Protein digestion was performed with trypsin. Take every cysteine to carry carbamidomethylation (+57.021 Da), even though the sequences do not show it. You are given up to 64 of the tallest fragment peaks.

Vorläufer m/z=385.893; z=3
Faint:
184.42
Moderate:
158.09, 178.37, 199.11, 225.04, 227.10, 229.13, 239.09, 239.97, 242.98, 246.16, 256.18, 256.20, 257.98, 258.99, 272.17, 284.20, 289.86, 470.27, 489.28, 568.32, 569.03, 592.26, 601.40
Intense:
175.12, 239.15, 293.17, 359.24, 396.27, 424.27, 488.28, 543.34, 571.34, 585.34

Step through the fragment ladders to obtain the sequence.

The precursor is at m/z 385.893, its charge is 3+, and its neutral mass is 1154.657 Da.

y ladder, starting at 19.018 for water plus a proton, read from the C-terminus:
y1 175.12: +156.10 = R
y2 246.16: +71.04 = A
y3 359.24: +113.08 = L/I
y4 488.28: +129.04 = E
y5 585.34: +97.06 = P
Going from the last y ion to the whole peptide (MH+): 570.32 = an unassigned stretch

b-ion ladder, read starting at the N-terminus, from a single proton (1.007):
b2 256.18: +255.17 = maybe R + V; order not shown
b4 424.27: +168.09 = maybe A + P; order not shown
b5 571.34: +147.07 = F

So far the sequence reads [gap 255.17][gap 168.09]FPELAR, with masses in place of the unread parts. I and L are not distinguished.

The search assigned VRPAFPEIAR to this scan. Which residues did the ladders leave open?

255.17 = VR (calculated 255.170)
168.09 = PA (calculated 168.090)
The peptide's calculated mass is 1154.656 Da.

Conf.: 99%
Labelled peaks: 175.12: y(1), 246.16: y(2), 359.24: y(3), 488.28: y(4), 585.34: y(5), 293.17: y(5)++, 256.18: b(2), 424.27: b(4), 571.34: b(5), 158.09: y(1)-NH3, 229.13: y(2)-NH3, 470.27: y(4)-H2O, 239.15: b(2)-NH3, 396.27: a(4), 543.34: a(5), 199.11: internal PE-CO, 227.10: internal PE